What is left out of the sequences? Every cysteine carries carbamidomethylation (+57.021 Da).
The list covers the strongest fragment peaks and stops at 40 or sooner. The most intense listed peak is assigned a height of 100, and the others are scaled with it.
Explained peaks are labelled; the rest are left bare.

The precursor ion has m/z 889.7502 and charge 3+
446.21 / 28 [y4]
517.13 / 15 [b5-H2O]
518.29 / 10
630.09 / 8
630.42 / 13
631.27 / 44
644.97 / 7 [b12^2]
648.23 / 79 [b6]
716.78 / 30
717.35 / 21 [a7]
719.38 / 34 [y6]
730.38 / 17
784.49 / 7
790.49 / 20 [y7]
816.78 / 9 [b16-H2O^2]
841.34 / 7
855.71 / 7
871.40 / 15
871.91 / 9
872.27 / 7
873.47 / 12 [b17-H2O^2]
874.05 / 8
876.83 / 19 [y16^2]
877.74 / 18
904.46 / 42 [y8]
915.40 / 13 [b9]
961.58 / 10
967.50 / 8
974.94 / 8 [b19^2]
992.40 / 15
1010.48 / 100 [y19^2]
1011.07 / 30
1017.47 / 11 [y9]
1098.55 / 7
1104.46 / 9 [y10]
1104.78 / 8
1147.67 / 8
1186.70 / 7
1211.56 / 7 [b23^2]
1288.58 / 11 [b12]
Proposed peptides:
1. ENGYAIPAVNCVTSSSINACLEAAR (90%)
Calculated mass: 2666.2429 Da
Error: -5.3 ppm
Share of listed intensity explained: 60%
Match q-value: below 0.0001
Protein: fructose-bisphosphate aldolase (AB1Y20_009884, A0AB34K6M5)
Protein's organism: Prymnesium parvum
Observed mass: 2666.229 Da
Stretches of unproven order: E1-I6, P7-V9, N10-V12, T13-S15, C20-L21, E22-A23, A24-R25

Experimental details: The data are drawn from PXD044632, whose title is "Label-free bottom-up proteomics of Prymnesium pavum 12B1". Source species: Prymnesium parvum. Recorded for this sample: strain: 12B1; material: lyophilized cell pellet; extract: tryptic peptides (urea/SDS lysate). The digesting enzyme was trypsin. Run on Orbitrap Fusion, fragmented with CID. Low-resolution MS/MS; allow 0.5 m/z on fragment masses.